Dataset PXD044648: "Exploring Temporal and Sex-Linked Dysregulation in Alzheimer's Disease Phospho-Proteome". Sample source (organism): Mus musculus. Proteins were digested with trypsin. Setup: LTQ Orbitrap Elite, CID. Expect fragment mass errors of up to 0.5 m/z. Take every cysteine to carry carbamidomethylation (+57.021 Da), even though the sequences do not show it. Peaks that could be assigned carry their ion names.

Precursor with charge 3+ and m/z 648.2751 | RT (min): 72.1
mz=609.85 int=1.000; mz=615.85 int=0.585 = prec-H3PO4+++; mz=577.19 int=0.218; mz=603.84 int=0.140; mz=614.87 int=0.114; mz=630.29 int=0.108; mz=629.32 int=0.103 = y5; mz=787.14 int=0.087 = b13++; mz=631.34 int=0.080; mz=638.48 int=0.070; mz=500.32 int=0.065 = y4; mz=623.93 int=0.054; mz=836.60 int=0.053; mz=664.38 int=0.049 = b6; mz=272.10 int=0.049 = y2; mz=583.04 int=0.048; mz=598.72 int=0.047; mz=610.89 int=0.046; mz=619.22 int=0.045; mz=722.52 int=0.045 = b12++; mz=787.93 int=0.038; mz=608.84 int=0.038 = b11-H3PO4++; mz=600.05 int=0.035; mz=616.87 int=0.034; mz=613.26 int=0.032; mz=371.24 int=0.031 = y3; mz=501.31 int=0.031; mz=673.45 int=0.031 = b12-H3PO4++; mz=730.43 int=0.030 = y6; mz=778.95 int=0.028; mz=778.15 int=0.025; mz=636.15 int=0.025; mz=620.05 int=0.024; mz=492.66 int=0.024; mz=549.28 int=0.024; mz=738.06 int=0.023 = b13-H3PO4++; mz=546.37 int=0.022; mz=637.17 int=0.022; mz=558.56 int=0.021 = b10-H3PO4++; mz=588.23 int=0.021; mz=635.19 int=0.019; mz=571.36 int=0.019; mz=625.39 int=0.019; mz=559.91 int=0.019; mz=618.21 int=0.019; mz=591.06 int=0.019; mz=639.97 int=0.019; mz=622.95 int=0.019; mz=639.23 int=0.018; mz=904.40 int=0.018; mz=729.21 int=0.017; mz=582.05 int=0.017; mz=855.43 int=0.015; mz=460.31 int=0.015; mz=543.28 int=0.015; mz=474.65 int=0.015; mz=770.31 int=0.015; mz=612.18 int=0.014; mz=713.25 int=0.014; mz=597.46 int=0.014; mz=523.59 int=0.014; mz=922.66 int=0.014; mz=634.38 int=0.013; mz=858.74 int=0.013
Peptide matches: {"GLLHGWS(ph)QSS(ph)TEEVPR": "70%", "GLLHGWS(ph)QS(ph)STEEVPR": "20%", "GLLHGWSQS(ph)S(ph)TEEVPR": "5%"}
The peaks do not settle the modification site.
Source protein: Sorbin and SH3 domain-containing protein 2 (Sorbs2, Q3UTJ2); Protein positions: 568-583; Measured neutral mass: 1941.803 Da